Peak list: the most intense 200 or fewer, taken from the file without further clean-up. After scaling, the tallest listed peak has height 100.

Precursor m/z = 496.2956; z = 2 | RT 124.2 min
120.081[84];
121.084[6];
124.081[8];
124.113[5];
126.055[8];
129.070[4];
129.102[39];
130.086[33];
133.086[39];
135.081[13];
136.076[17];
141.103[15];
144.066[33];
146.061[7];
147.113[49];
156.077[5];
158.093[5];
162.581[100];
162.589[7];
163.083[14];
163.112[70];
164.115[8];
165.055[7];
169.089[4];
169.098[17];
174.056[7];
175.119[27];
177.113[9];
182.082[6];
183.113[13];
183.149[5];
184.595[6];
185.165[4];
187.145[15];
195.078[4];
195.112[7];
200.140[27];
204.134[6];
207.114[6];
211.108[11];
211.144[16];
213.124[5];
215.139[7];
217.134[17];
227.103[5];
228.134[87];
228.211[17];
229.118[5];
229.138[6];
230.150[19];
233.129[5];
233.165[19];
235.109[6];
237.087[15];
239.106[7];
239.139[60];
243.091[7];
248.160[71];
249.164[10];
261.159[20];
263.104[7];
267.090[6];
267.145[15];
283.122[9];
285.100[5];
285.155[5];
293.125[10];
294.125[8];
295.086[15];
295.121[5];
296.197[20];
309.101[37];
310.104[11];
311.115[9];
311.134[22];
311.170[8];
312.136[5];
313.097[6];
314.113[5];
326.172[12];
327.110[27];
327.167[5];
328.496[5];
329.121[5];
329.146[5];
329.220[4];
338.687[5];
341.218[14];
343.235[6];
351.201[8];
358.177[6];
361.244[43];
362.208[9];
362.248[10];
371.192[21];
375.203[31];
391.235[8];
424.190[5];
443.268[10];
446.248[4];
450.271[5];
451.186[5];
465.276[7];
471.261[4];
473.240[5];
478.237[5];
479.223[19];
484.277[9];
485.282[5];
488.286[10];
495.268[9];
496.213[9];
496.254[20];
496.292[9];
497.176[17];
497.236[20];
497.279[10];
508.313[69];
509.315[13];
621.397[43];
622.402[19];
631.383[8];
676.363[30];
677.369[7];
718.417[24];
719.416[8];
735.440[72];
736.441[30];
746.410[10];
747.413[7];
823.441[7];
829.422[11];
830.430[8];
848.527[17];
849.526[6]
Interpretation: [Acetyl]-TLNIFLTK 0.90
Formula: C47H78N10O13; Theoretical neutral mass: 990.5750 Da; Cleavages seen: 7 of 7; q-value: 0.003; Taxon: Homo sapiens; Neutral mass: 990.577 Da
Assigned peaks: immonium F = 120.081; immonium F isotope = 121.084; y1-18 = 129.102; y1-17 = 130.086; b1 = 144.066; y1 = 147.113; y2-18 = 230.150; b2-18 = 239.139; y2 = 248.160; y2 isotope = 249.164; int LNI = 341.218; y3-18 = 343.235; y3 = 361.244; int FLT = 362.208; y3 isotope = 362.248; b3 = 371.192; int NIF = 375.203; b4 = 484.277; b4 isotope = 485.282; int LNIF = 488.286; prec^2 = 496.292; y4 = 508.313; y4 isotope = 509.315; y5 = 621.397; y5 isotope = 622.402; y6-17 = 718.417; y6-17 isotope = 719.416; y6 = 735.440; y6 isotope = 736.441; y7 = 848.527; y7 isotope = 849.526

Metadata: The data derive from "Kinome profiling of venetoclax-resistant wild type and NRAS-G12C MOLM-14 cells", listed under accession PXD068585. The sample is from Homo sapiens. The study asks how acute myeloid leukemia cells become resistant to venetoclax and gilteritinib, with RAS pathway stimulation as the suspected cause. Kinome profiling by multiplexed kinase inhibitor bead enrichment compared MOLM-14 cells with wild type or G12C-mutant NRAS, either treatment-naive or venetoclax resistant. Conditions of this sample: strain: MOLM-14; material: cells; genotype: NRAS G12C; extract: multiplexed kinase inhibitor bead enrichment. The enzyme used for digestion was trypsin. Setup: Q Exactive HF, HCD.